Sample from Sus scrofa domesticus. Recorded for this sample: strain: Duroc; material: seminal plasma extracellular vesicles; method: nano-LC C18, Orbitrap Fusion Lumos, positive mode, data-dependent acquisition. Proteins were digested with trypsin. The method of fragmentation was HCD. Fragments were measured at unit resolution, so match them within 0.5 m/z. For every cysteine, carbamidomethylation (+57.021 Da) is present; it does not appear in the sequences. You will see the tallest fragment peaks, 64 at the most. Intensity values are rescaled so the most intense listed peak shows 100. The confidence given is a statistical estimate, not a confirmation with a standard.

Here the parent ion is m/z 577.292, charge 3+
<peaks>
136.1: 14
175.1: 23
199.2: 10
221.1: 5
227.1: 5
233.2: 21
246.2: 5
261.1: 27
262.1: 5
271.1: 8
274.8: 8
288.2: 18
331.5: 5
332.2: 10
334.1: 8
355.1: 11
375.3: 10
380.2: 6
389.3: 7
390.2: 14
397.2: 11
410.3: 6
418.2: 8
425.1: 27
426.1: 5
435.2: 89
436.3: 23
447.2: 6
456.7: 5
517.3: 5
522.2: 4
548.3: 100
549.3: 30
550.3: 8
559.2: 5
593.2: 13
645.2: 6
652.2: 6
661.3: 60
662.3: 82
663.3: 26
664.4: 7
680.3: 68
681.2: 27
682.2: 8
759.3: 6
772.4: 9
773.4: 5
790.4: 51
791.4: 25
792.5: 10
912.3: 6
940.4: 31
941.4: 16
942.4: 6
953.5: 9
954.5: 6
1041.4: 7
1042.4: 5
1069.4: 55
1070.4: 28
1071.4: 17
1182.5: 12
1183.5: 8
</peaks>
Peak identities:
ion	m/z
y1	175.1
y2	288.2
y3	435.2
y4	548.3
y4 2+	274.8
y5	661.3
y6	790.4
y7	953.5
b4	425.1
b5	522.2
b6	593.2
b7	680.3
b8 2+	389.3
b9	940.4
b10	1069.4
b11	1182.5
y2-NH3	271.1
y3-NH3	418.2
y6-H2O	772.4
b7-H2O	662.3
b8-H2O	759.3
b8-H2O 2+	380.2
a4	397.2
imm Y	136.1
b4 isotope	426.1
y3 isotope	436.3
y4 isotope	549.3
b7-H2O isotope	663.3
b7 isotope	681.2
y6 isotope	791.4
b9 isotope	941.4
y7 isotope	954.5
b10 isotope	1070.4
b11 isotope	1183.5
Peptide matches:
- (fo)-DSGHPASPYEIIFLR	tentative, 40%
- DS(fo)GHPASPYEIIFLR	speculative, 20%
These differ only in where the modification sits.
Neutral mass: 1728.854 Da